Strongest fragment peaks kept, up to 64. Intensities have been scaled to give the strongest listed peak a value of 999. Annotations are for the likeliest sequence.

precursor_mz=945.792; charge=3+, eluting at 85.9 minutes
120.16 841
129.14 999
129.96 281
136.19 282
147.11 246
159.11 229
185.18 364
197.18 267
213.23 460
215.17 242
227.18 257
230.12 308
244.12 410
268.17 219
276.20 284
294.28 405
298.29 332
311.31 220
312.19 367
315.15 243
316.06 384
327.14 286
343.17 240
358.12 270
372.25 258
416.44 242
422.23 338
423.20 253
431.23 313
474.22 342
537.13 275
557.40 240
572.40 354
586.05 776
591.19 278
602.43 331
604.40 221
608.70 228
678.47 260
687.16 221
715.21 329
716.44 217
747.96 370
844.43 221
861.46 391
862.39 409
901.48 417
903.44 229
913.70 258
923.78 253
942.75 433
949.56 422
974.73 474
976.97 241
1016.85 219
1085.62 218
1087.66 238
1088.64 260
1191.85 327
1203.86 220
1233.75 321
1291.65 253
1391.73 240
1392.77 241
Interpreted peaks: 147.11 -> y1 +K, 294.28 -> y2 +F, 715.21 -> y5 +EYE, 901.48 -> y6 +W, 1233.75 -> y9 +FGQ, 1391.73 -> y11 +TG, 861.46 -> b8, 431.23 -> b8++, 974.73 -> b9 +I, 1088.64 -> b10 +N, 1203.86 -> b11 +D, 602.43 -> b11++, 129.14 -> y1-H2O, 276.20 -> y2-H2O, 844.43 -> b8-NH3, 604.40 -> a6, 120.16 -> imm. F, 136.19 -> imm. Y, 159.11 -> imm. W, 1392.77 -> y11 M+1
Best hit: LGFKGETQINDQLTGFGQWEYEFK (near certain)
Modifications: none
Chemical formula: C131H187N31O40
Calculated mass: 2834.3552 Da
Cleavages seen: 10 of 23
Organism: Escherichia coli

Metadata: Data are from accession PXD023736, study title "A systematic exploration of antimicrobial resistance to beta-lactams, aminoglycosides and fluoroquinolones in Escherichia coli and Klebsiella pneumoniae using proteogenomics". Source organism: Escherichia coli. Sample conditions: material: cell pellet; medium: Mueller-Hinton II broth; time: overnight culture. Protein digestion was performed with trypsin. Acquired on Orbitrap Fusion Lumos with HCD. Low-resolution MS/MS; allow 0.5 m/z on fragment masses.